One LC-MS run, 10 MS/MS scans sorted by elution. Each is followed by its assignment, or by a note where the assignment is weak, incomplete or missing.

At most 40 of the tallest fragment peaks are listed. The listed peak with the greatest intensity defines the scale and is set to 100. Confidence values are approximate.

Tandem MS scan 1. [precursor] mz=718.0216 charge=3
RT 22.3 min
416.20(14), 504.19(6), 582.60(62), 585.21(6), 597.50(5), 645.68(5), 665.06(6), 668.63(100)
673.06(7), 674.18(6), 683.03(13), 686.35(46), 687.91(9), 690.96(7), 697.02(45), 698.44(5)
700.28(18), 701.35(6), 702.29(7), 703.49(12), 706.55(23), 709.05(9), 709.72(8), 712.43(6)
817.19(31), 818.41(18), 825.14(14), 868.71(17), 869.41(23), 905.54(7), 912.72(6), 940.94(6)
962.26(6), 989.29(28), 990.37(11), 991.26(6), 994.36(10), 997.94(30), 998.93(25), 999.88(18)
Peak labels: y4 416.20; y8(2+) 582.60; y10(2+) +GD 668.63; y13(2+) +PTN(deam) 825.14; b2 +(tmt)-NC(cam) 504.19; b4 +PT 702.29; b5 +N(deam) 817.19; b7 +GD 989.29; b11(2+) 869.41; b13(2+) +SG 940.94; b7 M+1 990.37
Peptide: (tmt)-NC(cam)PTN(deam)GDK(tmt)NFESGPR - 95%
PTMs: a TMT 6/10/11-plex tag on the N-terminus, carbamidomethylation on C2, deamidation on N5 and a TMT 6/10/11-plex tag on K8; Molecular formula: C84[13C]8H144N24[15N]2O31S; Error: +0.4 ppm; Matched intensity: 44%; Order not shown by the fragments: N1-C2, P3-T4, G6-D7, K8-E11, S12-G13, P14-R15

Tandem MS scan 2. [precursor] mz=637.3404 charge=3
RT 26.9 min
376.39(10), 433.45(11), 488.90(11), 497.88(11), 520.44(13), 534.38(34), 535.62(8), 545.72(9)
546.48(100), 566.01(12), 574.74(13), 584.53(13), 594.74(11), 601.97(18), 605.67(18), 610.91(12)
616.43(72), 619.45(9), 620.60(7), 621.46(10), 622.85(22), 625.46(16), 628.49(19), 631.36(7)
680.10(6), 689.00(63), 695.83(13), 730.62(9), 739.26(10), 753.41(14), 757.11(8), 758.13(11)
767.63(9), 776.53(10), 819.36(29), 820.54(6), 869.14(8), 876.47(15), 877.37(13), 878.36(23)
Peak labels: y1 +K(tmt) 376.39; y3 +GT 534.38; y6 +GLD 819.36; y12(2+) 776.53; b6(2+) 488.90; b7(2+) +N(deam) 546.48; b8(2+) +G 574.74; b10(2+) +LD 689.00; b10-H2O(2+) 680.10; y6 M+1 820.54
Peptide: (tmt)-EFRGQEN(deam)GLDGTK(tmt) - 90%
PTMs: a TMT 6/10/11-plex tag on the N-terminus, deamidation on N7 and a TMT 6/10/11-plex tag on K13; Molecular formula: C76[13C]8H134N20[15N]2O28; Error: +2.4 ppm; Matched intensity: 40%; Order not shown by the fragments: F2-E6, L9-D10, G11-T12

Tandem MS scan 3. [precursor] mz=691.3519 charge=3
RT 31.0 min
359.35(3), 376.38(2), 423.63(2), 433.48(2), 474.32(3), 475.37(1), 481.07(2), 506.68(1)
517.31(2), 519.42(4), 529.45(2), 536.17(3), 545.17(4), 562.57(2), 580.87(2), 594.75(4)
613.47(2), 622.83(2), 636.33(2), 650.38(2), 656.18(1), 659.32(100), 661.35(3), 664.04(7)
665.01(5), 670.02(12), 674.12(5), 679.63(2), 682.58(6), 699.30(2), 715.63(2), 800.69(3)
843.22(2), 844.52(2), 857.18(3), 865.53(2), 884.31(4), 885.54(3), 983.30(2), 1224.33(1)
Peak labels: y3 +PSR 359.35; y5 +GI 529.45; b6(2+) 481.07; b13(2+) 800.69; b14(2+) +I 857.18; y7-NH3 682.58; y13-H2O(2+) 659.32
Peptide: (tmt)-NMM(ox)NHSQVGQGIGIPSR at M+1 - 70% / (tmt)-NM(ox)MNHSQVGQGIGIPSR at M+1 - 25%

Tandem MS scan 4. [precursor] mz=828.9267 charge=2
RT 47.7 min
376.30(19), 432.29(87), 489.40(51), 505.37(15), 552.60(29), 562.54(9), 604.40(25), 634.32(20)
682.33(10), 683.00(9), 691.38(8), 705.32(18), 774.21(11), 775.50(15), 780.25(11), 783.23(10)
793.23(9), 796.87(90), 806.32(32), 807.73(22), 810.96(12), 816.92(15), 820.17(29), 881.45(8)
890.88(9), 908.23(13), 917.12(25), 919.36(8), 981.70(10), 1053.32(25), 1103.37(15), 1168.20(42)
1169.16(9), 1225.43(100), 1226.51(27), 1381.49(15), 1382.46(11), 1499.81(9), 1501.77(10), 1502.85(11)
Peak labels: y1 +K(tmt) 376.30; y2 +I 489.40; y3 +D 604.40; y9 1225.43; b2 +(tmt)-SN(deam) 432.29; b5 +FSN 780.25; b8 +SAD 1053.32; precursor-H2O(2+) 820.17; y9 M+1 1226.51
Peptide: (tmt)-SN(deam)FSNSADDIK(tmt) - 80% / (tmt)-SNFSN(deam)SADDIK(tmt) - 15%

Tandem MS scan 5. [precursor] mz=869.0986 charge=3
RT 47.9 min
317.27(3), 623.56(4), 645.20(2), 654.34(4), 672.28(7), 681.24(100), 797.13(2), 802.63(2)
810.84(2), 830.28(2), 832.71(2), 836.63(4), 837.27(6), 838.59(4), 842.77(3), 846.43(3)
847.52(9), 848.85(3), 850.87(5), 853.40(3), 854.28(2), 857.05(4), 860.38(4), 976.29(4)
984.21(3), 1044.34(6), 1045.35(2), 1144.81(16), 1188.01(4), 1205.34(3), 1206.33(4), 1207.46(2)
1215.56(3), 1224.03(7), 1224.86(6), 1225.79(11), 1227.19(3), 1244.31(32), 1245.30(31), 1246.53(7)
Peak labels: y6 654.34; y10 984.21; y12 +PY 1244.31; y19(2+) 1144.81; b8(2+) 681.24; b10(2+) +PY 810.84; b19(2+) 1215.56; y12 M+1 1245.30
Peptide: (tmt)-SPLNSC(cam)K(tmt)DPYGGSEGTFSSR at M+1 - 85% / other - 15%
PTMs: a TMT 6/10/11-plex tag on the N-terminus, carbamidomethylation on C6 and a TMT 6/10/11-plex tag on K7; Molecular formula: C105[13C]8H176N28[15N]2O38S; Matched intensity: 59%; Order not shown by the fragments: P2-D8, P9-Y10, G11-E14, G15-S19

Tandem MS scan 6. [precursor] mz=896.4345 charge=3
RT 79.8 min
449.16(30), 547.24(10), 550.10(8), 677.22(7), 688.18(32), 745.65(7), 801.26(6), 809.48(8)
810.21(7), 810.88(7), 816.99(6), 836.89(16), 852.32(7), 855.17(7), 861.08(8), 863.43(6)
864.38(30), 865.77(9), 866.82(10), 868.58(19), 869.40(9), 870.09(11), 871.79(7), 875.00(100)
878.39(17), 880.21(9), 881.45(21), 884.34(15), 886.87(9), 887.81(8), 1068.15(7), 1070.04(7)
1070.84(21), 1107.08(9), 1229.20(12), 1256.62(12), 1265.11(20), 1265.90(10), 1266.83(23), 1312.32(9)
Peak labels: y3(2+) +YK(tmt)K(tmt) 449.16; y5(2+) +SD 550.10; y7(2+) +FE 688.18; y8(2+) +D 745.65; y9(2+) +E 810.21; y14(2+) 1070.84; b3 +(tmt)-MAD 547.24; b10 1312.32; b14-H2O(2+) 886.87
Peptide: (tmt)-MADTSSMDEDFESDYK(tmt)K(tmt) at M+1 - 70% / other - 30%

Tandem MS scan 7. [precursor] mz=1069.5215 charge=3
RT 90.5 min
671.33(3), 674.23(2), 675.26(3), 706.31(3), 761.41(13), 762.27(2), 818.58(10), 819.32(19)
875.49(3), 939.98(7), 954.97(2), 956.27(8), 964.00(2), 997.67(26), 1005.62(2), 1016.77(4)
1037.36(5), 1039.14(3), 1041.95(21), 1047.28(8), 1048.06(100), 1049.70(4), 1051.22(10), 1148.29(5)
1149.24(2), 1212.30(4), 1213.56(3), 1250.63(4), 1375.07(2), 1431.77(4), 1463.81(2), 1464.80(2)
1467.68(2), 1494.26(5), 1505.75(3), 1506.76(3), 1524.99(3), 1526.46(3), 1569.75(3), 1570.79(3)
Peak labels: y4 706.31; y11 1569.75; b9(2+) 761.41; b10(2+) +D 819.32; b11(2+) +I 875.49; b12(2+) +E 939.98; b13(2+) +D 997.67; b14(2+) +T 1048.06; b17(2+) +M(ox)EE 1250.63; y14-H2O(2+) or y14-NH3(2+) 956.27; y11 M+1 1570.79
Peptide: (tmt)-DIANYNK(tmt)EDDIEDTM(ox)EESGWK(tmt) at M+1 - 90%
PTMs: a TMT 6/10/11-plex tag on the N-terminus, a TMT 6/10/11-plex tag on K7, oxidation on M15 and a TMT 6/10/11-plex tag on K21; Molecular formula: C129[13C]12H216N29[15N]3O50S; Matched intensity: 60%; Order not shown by the fragments: D1-D9, M15-E17, S18-K21

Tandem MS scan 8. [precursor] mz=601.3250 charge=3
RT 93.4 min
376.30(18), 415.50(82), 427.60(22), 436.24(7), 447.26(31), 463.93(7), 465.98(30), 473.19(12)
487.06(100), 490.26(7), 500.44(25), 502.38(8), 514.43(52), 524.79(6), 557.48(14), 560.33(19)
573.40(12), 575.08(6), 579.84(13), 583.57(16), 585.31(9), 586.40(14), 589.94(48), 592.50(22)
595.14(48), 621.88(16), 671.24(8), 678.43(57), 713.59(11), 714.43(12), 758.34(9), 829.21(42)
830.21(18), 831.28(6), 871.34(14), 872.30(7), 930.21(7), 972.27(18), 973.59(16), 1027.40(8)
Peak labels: y4 490.26; y7 +PEI 829.21; y7(2+) 415.50; y8 +T 930.21; y8(2+) 465.98; b4 671.24; b5 +S 758.34; b6 +L 871.34; b6(2+) 436.24; b7 +T 972.27; b7(2+) 487.06; precursor-H2O(3+) 595.14; y7 M+1 830.21; b6 M+1 872.30
Peptide: (tmt)-VLNDSLTPEIEADR at M+1 - 75% / other - 25%

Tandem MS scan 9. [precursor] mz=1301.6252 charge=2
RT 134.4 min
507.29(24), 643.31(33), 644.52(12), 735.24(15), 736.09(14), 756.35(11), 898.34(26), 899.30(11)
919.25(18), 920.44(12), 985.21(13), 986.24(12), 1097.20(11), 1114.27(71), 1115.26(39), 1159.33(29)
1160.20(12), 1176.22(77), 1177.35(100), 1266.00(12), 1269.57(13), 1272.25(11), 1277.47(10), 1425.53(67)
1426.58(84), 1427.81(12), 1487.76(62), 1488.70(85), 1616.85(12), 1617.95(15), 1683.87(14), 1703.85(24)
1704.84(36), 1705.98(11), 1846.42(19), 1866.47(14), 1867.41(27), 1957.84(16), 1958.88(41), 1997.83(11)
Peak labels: y5 643.31; y6 +L 756.35; y7 +Y 919.25; y9 +QE 1176.22; y12 +PVD 1487.76; y13 +E 1616.85; y14 +S 1703.85; y16 +MY 1997.83; b2 +(tmt)-YN 507.29; b4 +PM 735.24; b5 +Y 898.34; b6 +S 985.21; b7 +E 1114.27; b10 +PVD 1425.53; b14 1958.88; y9-NH3 1159.33; b7-NH3 1097.20; b5 M+1 899.30; y7 M+1 920.44; b7 M+1 1115.26; y9-NH3 M+1 1160.20; y13 M+1 1617.95
Peptide: (tmt)-YNPMYSEPVDQEYLPEELR at M+1 - 99%
PTMs: a TMT 6/10/11-plex tag on the N-terminus; Molecular formula: C114[13C]4H174N25[15N]O38S; Matched intensity: 56%; Order not shown by the fragments: Y1-N2, P8-D10, Q11-E12, P15-R19

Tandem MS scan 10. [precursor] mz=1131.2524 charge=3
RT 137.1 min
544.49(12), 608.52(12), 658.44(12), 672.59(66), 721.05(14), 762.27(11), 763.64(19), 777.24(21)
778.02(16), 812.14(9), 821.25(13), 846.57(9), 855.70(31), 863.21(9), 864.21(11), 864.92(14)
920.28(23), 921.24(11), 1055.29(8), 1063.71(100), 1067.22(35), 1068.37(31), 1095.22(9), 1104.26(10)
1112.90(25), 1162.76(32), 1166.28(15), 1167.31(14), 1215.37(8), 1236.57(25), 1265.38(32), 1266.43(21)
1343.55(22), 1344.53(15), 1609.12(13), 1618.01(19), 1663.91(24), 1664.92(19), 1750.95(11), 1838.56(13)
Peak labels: y7 762.27; y8 +T 863.21; y9 +G 920.28; y10 +F 1067.22; y11 +V 1166.28; y12 +V 1265.38; b7(2+) 544.49; b8 +Q 1215.37; b8(2+) 608.52; b9 +Q 1343.55; b9(2+) 672.59; b10(2+) +P 721.05; b11(2+) +I 777.24; b12(2+) +S 821.25; b13(2+) +S 864.21; b16(2+) +PWD 1063.71; b17(2+) +V 1112.90; b18(2+) +V 1162.76; b27(2+) 1609.12; y23-H2O(2+) or b19(2+) 1236.57; y9 M+1 921.24; y11 M+1 1167.31; y12 M+1 1266.43; b9 M+1 1344.53
Peptide: (tmt)-EGGAK(tmt)GEQQPISSPWDVVFGTSGSEVQR at M+1 - 99%
PTMs: a TMT 6/10/11-plex tag on the N-terminus and a TMT 6/10/11-plex tag on K5; Molecular formula: C142[13C]8H234N38[15N]2O49; Matched intensity: 69%; Order not shown by the fragments: E1-E7, P14-D16, S22-Q27

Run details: The sample analysed here came from Homo sapiens. Conditions of this sample: run type: fraction series; material: hiPSC-derived pancreatic endocrine cells and adult pancreatic islets (mixed in TMT pool); extract: basic pH reversed-phase peptide fraction. Protease used: trypsin. Mass spectrometer: Orbitrap Fusion. Fragmentation method: CID. MS2 resolution: low (0.5 m/z tolerance).